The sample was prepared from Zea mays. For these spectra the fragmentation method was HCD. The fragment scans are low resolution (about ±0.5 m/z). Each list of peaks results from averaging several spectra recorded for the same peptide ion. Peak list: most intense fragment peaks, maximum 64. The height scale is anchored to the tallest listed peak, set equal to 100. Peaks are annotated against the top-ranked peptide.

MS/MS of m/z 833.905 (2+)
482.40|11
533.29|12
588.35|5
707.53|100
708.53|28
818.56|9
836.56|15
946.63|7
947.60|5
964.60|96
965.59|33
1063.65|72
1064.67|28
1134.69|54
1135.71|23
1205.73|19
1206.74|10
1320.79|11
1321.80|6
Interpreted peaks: y4 (482.40), b6 (533.29), y6 (707.53), y6 iso1 (708.53), y7-NH3 (818.56), y8-H2O (946.63), y8 (964.60), y8 iso1 (965.59), y9 (1063.65), y9 iso1 (1064.67), y10 (1134.69), y10 iso1 (1135.71), y11 (1205.73), y11 iso1 (1206.74), y12 (1320.79), y12 iso1 (1321.80)
Peptide: DSGSDAAVEQPQLPPR
Reliability: 0.90
Cleavages seen: 7 of 15